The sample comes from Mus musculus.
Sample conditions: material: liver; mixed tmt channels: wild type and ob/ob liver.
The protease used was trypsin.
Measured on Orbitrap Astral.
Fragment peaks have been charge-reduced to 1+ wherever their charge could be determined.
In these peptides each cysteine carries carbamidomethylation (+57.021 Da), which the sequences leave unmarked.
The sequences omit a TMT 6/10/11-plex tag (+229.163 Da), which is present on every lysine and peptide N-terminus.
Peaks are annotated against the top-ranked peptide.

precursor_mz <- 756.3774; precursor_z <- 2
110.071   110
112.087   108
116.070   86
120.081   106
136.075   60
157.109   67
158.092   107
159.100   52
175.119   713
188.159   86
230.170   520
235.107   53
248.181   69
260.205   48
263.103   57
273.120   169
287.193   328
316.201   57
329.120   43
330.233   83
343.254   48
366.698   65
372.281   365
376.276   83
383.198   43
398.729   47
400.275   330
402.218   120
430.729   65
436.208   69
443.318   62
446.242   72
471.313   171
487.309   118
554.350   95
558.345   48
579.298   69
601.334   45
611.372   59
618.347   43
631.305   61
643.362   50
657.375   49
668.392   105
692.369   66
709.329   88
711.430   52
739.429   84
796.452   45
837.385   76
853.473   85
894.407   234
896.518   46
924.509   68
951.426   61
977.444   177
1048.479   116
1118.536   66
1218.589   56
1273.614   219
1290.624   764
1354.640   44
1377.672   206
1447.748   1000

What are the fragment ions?
  112.087 imm R-NH3
  120.081 imm F
  157.109 y1-H2O
  158.092 y1-NH3
  175.119 y1
  230.170 tag ion
  273.120 y2-NH3
  287.193 b1
  372.281 a2
  400.275 b2
  443.318 a3
  471.313 b3
  554.350 b4-CH4SO
  611.372 b5-CH4SO
  618.347 b4
  668.392 b6-CH4SO
  709.329 y7
  739.429 b7-CH4SO
  796.452 b8-CH4SO
  837.385 y9
  853.473 b9-CH4SO
  894.407 y10
  924.509 b10-CH4SO
  977.444 y11-CH4SO
  1048.479 y12-CH4SO

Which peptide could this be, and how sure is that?
GLAM(+15.99)GGAGGASFDR - 99%

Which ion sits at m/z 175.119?
The peak at m/z 175.119 is assigned to y1, which represents the last residue (R), charge 1+.

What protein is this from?
Heterogeneous nuclear ribonucleoprotein M (Hnrnpm, Q9D0E1), residues 607 to 620.

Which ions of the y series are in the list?
y1, y7, y9 and y10.